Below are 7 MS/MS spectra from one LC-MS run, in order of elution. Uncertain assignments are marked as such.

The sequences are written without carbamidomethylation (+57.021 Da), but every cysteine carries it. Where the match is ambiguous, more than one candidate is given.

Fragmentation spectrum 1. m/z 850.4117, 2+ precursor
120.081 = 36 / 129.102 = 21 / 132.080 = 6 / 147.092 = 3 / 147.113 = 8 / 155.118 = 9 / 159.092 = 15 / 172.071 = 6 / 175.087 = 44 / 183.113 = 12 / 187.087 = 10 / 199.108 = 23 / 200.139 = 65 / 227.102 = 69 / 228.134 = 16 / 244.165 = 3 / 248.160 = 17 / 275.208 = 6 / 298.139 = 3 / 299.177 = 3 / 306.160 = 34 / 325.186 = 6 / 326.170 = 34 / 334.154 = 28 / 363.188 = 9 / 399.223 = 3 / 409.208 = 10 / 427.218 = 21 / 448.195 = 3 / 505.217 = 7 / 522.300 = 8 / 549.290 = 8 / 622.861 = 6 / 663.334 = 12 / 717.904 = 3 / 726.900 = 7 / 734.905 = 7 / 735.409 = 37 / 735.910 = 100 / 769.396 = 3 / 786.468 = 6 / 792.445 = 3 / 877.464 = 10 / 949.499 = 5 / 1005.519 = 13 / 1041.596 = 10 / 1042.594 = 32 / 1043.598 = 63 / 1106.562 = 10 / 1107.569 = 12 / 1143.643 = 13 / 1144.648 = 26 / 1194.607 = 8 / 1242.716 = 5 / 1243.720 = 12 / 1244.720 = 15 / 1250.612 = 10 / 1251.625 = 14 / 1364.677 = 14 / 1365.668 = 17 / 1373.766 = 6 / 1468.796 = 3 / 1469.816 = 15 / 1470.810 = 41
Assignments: 120.081 Imm-F, 129.102 y(1)-18, 147.113 y(1), 159.092 Imm-W, 248.160 y(2), 306.160 a(2), 334.154 b(2), 363.188 y(3), 448.195 b(3), 505.217 b(4), 549.290 y(5), 663.334 y(6), 877.464 y(8), 1005.519 y(10), 1106.562 y(11), 1107.569 y(11) M+1, 1250.612 y(13), 1251.625 y(13) M+1, 1364.677 y(14), 1365.668 y(14) M+1
Peptide call: FWNGSTGATLNSVDTK selected as M+2 [99%]

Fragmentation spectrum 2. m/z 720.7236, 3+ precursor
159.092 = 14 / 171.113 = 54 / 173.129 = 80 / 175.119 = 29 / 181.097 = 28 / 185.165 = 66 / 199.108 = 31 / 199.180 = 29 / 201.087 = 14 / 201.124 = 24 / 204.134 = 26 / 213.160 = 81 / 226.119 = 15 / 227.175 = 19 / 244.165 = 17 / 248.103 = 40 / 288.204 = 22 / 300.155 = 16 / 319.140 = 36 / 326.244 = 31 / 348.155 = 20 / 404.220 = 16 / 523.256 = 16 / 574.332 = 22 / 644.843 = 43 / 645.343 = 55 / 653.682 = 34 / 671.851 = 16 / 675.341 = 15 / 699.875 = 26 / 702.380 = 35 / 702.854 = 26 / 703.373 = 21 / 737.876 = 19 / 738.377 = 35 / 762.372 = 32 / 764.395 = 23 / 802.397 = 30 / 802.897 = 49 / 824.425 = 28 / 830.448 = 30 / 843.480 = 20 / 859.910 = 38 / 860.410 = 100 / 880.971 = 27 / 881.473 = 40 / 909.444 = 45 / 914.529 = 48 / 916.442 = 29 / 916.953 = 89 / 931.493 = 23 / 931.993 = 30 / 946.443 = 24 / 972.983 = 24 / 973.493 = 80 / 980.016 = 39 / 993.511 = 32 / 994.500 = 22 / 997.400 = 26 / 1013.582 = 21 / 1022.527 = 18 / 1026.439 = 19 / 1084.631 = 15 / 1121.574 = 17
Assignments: 173.129 a(2), 201.124 b(2), 204.134 y(2), 653.682 y(18)^3, 671.851 b(12)^2, 824.425 y(15)^2, 880.971 y(16)^2, 881.473 y(16)^2 M+1, 914.529 y(9), 931.493 y(17)^2, 931.993 y(17)^2 M+1, 980.016 y(18)^2
Peptide call: SLPTLGFTHYQPAQLTTVGK selected as M+1 [90%]

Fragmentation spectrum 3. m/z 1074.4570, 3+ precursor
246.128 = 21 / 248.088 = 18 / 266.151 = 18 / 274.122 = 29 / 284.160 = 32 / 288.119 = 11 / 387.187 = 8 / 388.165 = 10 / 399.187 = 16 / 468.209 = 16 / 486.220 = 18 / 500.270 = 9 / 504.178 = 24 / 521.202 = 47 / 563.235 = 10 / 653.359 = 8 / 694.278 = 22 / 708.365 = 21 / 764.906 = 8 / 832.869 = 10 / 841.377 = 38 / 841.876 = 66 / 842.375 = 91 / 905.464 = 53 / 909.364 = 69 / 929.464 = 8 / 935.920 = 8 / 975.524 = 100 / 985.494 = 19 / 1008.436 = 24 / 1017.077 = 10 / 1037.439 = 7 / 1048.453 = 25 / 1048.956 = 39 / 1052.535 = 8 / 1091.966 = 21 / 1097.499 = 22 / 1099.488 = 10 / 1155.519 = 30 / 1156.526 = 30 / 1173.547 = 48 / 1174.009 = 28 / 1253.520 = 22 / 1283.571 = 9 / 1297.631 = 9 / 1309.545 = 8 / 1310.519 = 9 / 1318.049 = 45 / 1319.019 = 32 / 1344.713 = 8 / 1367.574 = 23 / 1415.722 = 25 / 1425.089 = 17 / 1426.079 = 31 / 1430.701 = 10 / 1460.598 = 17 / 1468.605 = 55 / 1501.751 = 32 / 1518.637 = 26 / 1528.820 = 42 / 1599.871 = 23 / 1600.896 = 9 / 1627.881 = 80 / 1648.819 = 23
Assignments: 266.151 b(3)-18, 284.160 b(3), 399.187 int(PVSD), 468.209 b(5)-18, 486.220 b(5), 504.178 int(DVEC), 563.235 y(4), 694.278 y(5), 909.364 y(7), 1008.436 y(8), 1048.453 y(16)^2, 1048.956 y(16)^2 M+1, 1091.966 y(17)^2, 1253.520 y(19)^2, 1283.571 y(10), 1309.545 y(20)-17^2, 1318.049 y(20)^2, 1367.574 y(21)^2, 1425.089 y(22)^2, 1468.605 y(23)^2
Peptide call: SPVSDVECYSPERDEWQFVSQMNNCR selected as M+2 [99%]

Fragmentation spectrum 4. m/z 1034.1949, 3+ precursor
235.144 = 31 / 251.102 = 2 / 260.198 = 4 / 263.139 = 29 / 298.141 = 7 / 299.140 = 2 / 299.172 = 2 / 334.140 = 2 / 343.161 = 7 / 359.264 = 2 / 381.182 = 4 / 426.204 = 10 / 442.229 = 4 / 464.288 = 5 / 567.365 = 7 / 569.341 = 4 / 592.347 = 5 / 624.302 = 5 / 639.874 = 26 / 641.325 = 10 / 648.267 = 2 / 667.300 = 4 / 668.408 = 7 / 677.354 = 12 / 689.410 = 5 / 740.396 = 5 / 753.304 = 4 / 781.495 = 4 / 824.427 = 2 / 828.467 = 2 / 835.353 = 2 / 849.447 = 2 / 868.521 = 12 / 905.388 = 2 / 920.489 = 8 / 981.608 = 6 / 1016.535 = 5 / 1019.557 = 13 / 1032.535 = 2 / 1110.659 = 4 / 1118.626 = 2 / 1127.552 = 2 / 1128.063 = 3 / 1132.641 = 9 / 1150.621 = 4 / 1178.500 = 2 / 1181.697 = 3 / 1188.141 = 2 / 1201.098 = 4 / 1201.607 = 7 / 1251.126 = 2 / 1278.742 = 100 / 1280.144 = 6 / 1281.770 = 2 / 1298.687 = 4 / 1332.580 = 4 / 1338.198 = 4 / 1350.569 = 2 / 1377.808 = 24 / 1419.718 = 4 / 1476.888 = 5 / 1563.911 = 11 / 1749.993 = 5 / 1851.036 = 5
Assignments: 235.144 a(2), 251.102 int(YS), 260.198 y(2), 263.139 b(2), 298.141 int(PAE), 359.264 y(3), 426.204 b(3), 567.365 y(5), 639.874 y(12)^2, 668.408 y(6), 689.410 y(13)^2, 781.495 y(7), 868.521 y(8), 981.608 y(9), 1110.659 y(10), 1150.621 y(21)^2, 1178.500 b(10), 1181.697 y(11), 1278.742 y(12), 1332.580 b(12)-18, 1377.808 y(13), 1476.888 y(14), 1563.911 y(15), 1749.993 y(16), 1851.036 y(17)
Peptide call: VYYSTADTNYATWSVVPAEISITHAVIK selected as M+1 [99%]

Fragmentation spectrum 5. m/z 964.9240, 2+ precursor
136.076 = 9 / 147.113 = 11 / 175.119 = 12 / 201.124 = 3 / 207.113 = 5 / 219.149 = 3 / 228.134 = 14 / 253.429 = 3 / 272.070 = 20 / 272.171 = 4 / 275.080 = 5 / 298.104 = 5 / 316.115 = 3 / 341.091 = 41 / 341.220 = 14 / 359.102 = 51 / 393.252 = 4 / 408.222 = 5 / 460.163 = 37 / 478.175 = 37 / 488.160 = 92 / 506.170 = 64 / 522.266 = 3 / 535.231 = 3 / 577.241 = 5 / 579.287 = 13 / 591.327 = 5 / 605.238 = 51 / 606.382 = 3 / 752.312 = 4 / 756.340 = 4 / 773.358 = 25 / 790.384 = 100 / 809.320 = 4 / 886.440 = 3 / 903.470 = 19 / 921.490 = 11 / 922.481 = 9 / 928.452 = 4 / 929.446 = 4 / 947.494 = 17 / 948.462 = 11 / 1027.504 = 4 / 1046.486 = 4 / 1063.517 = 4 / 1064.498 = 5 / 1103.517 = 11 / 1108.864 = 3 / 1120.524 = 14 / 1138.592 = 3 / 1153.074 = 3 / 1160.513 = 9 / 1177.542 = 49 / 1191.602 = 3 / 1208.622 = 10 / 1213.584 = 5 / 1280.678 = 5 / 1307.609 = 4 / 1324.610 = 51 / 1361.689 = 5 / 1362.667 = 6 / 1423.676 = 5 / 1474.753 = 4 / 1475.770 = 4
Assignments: 147.113 y(1), 272.070 b(2), 275.080 int(GGC), 341.091 b(3)-18, 359.102 b(3), 408.222 y(3), 478.175 a(4), 488.160 b(4)-18, 506.170 b(4), 522.266 y(4), 577.241 a(5), 579.287 y(5), 605.238 b(5), 752.312 b(6), 773.358 y(7)-17, 790.384 y(7), 809.320 b(7), 886.440 y(8)-17, 903.470 y(8), 1120.524 y(10), 1160.513 y(11)-17, 1177.542 y(11), 1324.610 y(12), 1423.676 y(13)
Peptide call: CQ[Ammonia-loss]SFVFGGCLPNGNNFK [75%]

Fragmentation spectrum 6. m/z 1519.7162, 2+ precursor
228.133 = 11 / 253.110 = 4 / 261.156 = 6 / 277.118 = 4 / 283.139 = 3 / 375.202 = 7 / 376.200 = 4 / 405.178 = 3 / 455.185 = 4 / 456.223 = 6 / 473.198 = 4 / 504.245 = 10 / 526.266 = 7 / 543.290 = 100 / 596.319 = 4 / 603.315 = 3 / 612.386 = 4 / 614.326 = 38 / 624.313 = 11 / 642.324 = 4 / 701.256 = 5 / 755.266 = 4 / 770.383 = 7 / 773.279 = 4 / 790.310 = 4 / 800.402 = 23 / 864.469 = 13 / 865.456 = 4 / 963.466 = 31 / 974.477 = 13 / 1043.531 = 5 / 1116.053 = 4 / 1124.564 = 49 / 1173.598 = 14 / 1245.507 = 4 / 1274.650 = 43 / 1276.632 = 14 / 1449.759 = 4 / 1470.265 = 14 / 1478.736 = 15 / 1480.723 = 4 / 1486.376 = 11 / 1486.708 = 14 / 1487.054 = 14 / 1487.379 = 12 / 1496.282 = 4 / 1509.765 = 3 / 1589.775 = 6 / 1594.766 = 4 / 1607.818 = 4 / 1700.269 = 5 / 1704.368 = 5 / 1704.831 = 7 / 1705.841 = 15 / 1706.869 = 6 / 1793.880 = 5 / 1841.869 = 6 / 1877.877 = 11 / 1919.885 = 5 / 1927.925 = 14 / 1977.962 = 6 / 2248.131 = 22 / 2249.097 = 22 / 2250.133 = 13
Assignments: 228.133 int(VQ), 261.156 y(2), 283.139 int(PAN), 375.202 y(3), 456.223 int(PPNF), 526.266 y(5)-17, 543.290 y(5), 614.326 y(6), 642.324 int(PPNFSV), 701.256 b(7)-18, 773.279 b(8)-17, 790.310 b(8), 800.402 y(7), 963.466 y(8), 1116.053 y(20)-17^2, 1124.564 y(20)^2, 1245.507 b(12), 1274.650 y(11), 1478.736 y(13), 1589.775 y(14)-17, 1705.841 y(15), 2248.131 y(20)
Peptide call: MDATANDAPPNFSVQGFPTIYWAPANNK selected as M+1 [90%]

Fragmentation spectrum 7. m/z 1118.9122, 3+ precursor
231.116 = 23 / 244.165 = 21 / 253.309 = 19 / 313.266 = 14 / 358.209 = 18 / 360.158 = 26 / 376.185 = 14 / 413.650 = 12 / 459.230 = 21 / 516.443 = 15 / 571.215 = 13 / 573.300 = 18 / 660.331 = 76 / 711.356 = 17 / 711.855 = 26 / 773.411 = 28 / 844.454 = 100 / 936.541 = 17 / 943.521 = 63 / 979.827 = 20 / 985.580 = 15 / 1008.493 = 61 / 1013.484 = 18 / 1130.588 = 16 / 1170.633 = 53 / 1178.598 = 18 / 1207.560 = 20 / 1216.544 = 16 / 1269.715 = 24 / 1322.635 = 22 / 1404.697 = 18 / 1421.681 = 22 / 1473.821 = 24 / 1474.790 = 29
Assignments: 231.116 int(VM), 244.165 y(2), 358.209 y(3), 360.158 int(MLD), 376.185 b(3), 459.230 int(VMLD), 573.300 y(5), 660.331 y(6), 773.411 y(7), 844.454 y(8), 943.521 y(9), 1130.588 y(21)-17^2, 1170.633 y(11), 1269.715 y(12), 1322.635 b(11), 1404.697 b(12)-17, 1473.821 y(14)
Peptide call: VFEFIDNNPFVVMLDVGFVNLVAISSQNPK selected as M+2 [75%] or VFEFIDN[Deamidated]NPFVVMLDVGFVNLVAISSQNPK selected as M+1 [5%] or VFEFIDNN[Deamidated]PFVVMLDVGFVNLVAISSQNPK selected as M+1 [5%]
The extra dalton could be deamidation or an isotope peak.

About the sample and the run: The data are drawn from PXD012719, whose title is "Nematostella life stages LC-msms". The sample derives from Nematostella vectensis. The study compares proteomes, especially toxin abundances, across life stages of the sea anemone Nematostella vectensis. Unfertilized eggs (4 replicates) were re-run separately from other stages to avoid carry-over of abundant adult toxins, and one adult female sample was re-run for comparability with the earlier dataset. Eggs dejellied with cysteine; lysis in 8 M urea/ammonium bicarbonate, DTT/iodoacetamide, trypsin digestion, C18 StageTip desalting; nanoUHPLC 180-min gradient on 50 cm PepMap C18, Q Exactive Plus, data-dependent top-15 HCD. The digesting enzyme was trypsin. Method used for fragmentation: HCD.